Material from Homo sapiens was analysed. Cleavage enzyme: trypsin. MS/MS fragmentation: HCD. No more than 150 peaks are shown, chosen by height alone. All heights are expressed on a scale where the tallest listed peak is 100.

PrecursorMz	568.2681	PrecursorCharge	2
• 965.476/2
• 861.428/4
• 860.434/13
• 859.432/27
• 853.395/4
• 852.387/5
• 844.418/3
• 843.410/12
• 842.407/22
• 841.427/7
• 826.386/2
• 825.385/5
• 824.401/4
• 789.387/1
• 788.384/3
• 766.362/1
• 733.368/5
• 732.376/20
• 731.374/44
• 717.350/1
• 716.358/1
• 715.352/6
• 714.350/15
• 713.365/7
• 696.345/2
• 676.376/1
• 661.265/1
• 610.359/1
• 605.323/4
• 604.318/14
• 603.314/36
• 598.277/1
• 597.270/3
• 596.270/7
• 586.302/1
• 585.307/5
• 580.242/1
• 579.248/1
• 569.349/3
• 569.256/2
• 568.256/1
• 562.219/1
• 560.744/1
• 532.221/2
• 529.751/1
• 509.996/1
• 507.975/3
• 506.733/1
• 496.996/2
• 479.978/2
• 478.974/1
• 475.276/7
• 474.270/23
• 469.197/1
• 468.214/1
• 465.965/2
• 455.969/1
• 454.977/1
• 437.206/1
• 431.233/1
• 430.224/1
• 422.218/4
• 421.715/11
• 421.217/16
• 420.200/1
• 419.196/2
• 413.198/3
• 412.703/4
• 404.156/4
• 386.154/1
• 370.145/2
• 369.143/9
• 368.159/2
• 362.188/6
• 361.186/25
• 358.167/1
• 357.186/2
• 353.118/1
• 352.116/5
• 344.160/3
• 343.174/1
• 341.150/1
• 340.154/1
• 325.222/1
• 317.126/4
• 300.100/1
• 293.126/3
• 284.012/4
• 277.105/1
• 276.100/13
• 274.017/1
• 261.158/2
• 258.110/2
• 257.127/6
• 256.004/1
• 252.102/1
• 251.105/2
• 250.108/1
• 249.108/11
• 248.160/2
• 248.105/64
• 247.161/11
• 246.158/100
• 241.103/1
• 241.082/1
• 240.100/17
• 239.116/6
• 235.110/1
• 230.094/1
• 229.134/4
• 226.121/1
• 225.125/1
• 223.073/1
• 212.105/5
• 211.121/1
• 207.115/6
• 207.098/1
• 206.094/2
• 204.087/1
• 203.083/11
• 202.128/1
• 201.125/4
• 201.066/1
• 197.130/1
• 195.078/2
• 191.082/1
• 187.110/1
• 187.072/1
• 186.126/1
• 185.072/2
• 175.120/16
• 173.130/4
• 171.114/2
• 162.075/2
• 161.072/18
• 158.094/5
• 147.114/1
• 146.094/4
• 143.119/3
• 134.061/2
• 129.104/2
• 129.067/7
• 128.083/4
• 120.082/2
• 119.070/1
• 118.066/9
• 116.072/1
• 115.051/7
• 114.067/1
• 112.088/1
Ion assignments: 175.120 y1 +R; 246.158 y2 +A; 361.186 y3 +D; 474.270 y4 +L; 603.314 y5 +E; 731.374 y6 +Q; 859.432 y7 +Q; 430.224 y7^2+; 158.094 y1-17; 229.134 y2-17; 343.174 y3-18; 344.160 y3-17; 585.307 y5-18; 713.365 y6-18; 714.350 y6-17; 357.186 y6-18^2+; 841.427 y7-18; 842.407 y7-17; 421.217 y7-18^2+; 187.072 internal DA; 240.100 internal QE-18; 257.127 internal QQ; 258.110 internal QE; 112.088 immonium R-17; 120.082 immonium F; 241.103 internal QE-18 iso1; 247.161 y2 iso1; 362.188 y3 iso1; 421.715 y7-18^2+ iso1; 422.218 y7-18^2+ iso2; 475.276 y4 iso1; 604.318 y5 iso1; 605.323 y5 iso2; 715.352 y6-17 iso1; 716.358 y6-17 iso2; 732.376 y6 iso1; 843.410 y7-17 iso1; 844.418 y7-17 iso2; 860.434 y7 iso1
Proposed sequence: [Acetyl]-SFQQELDAR
Confidence in the match: fairly confident, 90%
Next best: none in contention
Modifications: acetylation on the N-terminus
Elemental formula: C48H74N14O18
Calculated mass: 1134.5306 Da
Mass error: -7.8 ppm
Matched intensity: 59%
Cleavages seen: 7 of 8
From protein: Translin-associated protein X (TSNAX, Q99598)
Residues: 41-49
Measured neutral mass: 1134.522 Da
Residues the ladder does not order: S1-F2